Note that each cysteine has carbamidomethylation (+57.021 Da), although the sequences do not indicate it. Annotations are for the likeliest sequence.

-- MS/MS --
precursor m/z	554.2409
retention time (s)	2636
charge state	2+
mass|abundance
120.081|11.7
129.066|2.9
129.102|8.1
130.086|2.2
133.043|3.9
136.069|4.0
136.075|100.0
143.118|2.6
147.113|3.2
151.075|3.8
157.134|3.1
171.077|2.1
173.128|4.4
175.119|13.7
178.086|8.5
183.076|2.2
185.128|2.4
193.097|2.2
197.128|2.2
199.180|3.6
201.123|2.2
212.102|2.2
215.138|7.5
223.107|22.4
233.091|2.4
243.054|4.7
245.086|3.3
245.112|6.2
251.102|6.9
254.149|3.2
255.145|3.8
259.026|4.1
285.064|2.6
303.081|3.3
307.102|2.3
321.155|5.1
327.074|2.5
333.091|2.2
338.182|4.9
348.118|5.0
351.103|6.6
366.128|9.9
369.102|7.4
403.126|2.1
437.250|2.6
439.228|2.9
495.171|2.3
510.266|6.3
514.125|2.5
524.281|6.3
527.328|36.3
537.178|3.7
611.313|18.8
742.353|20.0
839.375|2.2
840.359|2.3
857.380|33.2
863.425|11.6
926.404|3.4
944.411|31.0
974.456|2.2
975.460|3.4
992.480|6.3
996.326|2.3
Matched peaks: imm(Y) 136.075, y1 175.119, a2 223.107, b2-H2O 233.091, b2 251.102, y2-NH3 321.155, y2 338.182, b3-H2O 348.118, b3 366.128, y3 437.250, y4 524.281, y5 611.313, y6 742.353, y7-H2O 839.375, y7-NH3 840.359, y7 857.380, y8-H2O 926.404, y8 944.411
Plausible peptides:
1) YSDMSSVYR	0.99
Modified residues: none
Elemental formula: C47H70N12O17S
Monoisotopic mass: 1106.4703 Da
Error: -2.7 ppm
Source protein: BMP-2-inducible protein kinase (BMP2K, Q9NSY1)
Protein positions: 813-821

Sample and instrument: Taxon: Homo sapiens. Recorded for this sample: strain: hTERT ipn02.3 2lambda Schwann cell line; material: cultured Schwann cells; genotype: NF2 knockout; clone: NF2 knockout clone 3; medium: DMEM with 10% fetal bovine serum; extract: multiplexed kinase inhibitor bead (MIB) enrichment. Proteolytic enzyme: trypsin. The fragmentation method was HCD, and the measurements were made on Q Exactive HF.